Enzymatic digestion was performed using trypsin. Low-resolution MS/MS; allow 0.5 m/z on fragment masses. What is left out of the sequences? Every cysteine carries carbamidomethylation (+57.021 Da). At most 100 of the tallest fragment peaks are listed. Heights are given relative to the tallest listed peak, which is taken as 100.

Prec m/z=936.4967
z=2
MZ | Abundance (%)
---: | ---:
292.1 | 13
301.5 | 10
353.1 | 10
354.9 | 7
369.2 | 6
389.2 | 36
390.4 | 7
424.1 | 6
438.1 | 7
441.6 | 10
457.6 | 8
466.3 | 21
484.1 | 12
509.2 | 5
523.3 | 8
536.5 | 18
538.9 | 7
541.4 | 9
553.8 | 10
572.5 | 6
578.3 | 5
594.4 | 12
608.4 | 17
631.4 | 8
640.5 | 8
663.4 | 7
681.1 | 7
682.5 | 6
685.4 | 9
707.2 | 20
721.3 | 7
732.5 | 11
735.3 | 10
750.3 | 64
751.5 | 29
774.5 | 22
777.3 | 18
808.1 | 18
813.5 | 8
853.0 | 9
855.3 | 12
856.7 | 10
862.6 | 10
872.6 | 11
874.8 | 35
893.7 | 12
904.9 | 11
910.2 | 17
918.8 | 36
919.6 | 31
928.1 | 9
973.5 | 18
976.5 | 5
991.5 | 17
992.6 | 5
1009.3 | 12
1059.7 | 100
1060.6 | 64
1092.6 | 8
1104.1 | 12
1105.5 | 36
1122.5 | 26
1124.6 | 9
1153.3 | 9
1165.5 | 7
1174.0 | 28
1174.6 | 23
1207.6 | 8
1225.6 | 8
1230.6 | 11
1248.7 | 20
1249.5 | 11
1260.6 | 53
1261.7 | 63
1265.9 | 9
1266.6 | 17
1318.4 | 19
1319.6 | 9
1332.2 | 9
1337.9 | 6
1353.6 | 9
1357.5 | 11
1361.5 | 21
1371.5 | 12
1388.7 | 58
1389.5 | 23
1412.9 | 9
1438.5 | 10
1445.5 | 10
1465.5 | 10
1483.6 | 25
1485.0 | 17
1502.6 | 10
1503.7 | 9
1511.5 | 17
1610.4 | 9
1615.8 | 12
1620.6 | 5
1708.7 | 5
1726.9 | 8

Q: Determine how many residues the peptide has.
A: 17 residues.

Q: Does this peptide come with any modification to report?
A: Yes. To report: methylation on E11.

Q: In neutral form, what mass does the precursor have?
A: 1870.979 Da = 2 × (m/z − 1.00728).

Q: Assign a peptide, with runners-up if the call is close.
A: EQLLQSNPVLE(me)AFGNAK
ID confidence: 0.90

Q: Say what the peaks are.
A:
- y4, 389.2
- y5, 536.5
- y7, 750.3
- y10, 1059.7
- y12, 1260.6
- y13, 1388.7
- y15^2+, 808.1
- b4, 484.1
- b7, 813.5
- b9, 1009.3
- b10, 1122.5
- b13, 1483.6
- y11-H2O^2+, 578.3
- b3-H2O, 353.1
- b4-H2O, 466.3
- b5-H2O, 594.4
- b6-NH3, 682.5
- b9-H2O, 991.5
- b10-NH3, 1105.5
- b11-NH3, 1248.7
- b16-NH3, 1708.7
- y7 isotope, 751.5
- b9-H2O isotope, 992.6
- y10 isotope, 1060.6
- b11-NH3 isotope, 1249.5
- y13 isotope, 1389.5